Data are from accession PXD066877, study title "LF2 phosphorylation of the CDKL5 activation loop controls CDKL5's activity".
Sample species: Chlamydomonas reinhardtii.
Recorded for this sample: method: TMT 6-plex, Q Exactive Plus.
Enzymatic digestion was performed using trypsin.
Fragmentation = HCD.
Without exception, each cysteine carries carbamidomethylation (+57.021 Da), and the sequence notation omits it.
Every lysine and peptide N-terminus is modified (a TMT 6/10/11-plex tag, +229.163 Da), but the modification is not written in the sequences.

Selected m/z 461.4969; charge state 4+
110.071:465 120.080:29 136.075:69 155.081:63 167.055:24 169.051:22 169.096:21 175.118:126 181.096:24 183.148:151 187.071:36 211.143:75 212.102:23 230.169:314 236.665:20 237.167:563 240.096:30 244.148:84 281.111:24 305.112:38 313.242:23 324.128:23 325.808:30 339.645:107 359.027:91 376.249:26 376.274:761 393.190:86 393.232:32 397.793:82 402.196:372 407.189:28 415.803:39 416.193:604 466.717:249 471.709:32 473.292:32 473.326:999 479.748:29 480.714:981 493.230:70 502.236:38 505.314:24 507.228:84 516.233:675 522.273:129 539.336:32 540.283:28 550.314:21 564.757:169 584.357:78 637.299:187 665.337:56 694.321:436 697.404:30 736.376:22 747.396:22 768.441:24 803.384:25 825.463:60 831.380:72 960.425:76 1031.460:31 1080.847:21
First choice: YEN(+0.98)GHEAPLEPK (99%)
Modifications: deamidation on N3 | Monoisotopic mass: 1841.9565 Da | Precursor mass error: +1.1 ppm | Backbone bonds with an ion: 10 of 11 | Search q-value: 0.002 | Species: Chlamydomonas reinhardtii
Fragment matches:
* 110.071 = imm H
* 136.075 = imm Y
* 169.096 = internal-AP
* 183.148 = internal-PL-CO
* 211.143 = internal-PL
* 230.169 = intact tag
* 237.167 = y2(2+)
* 324.128 = internal-GHE
* 376.274 = y1
* 393.232 = b1
* 407.189 = b5-H2O(2+)
* 416.193 = b5(2+)
* 471.709 = b6-H2O(2+)
* 473.326 = y2
* 480.714 = b6(2+)
* 507.228 = b7-H2O(2+)
* 516.233 = b7(2+)
* 522.273 = b2
* 564.757 = b8(2+)
* 584.357 = y3-H2O
* 637.299 = b3
* 694.321 = b4
* 803.384 = a5
* 831.380 = b5
* 960.425 = b6
* 1031.460 = b7